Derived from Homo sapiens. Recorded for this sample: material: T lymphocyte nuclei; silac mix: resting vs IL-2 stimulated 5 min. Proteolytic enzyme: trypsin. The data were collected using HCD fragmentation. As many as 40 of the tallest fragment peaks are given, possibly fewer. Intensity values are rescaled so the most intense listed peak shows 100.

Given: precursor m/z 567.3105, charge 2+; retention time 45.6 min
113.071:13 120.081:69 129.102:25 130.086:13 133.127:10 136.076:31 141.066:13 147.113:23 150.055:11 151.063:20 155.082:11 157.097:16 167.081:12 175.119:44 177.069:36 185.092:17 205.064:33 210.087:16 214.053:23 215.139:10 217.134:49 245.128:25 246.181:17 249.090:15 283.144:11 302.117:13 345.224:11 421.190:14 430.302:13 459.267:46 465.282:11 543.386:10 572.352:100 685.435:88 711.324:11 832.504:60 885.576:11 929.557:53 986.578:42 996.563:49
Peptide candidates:
1. M(ox)GPFLLNAVR | 99%
Formula: C51H84N14O13S
Error: +0.1 ppm
Intensity explained: 64%
Protein: TRPM8 channel-associated factor 2 (TCAF2, A6NFQ2)
Residues: 282-291
Taxon: Homo sapiens
Neutral mass: 1132.606 Da
Explained peaks: 120.08 (imm F), 141.07 (b2-CH4SO), 155.08 (int. GP), 175.12 (y1), 177.07 (a2), 205.06 (b2), 217.13 (int. PF-CO), 245.13 (int. PF), 302.12 (b3), 345.22 (y3), 459.27 (y4), 465.28 (y8++), 572.35 (y5), 685.44 (y6), 832.50 (y7), 929.56 (y8), 986.58 (y9)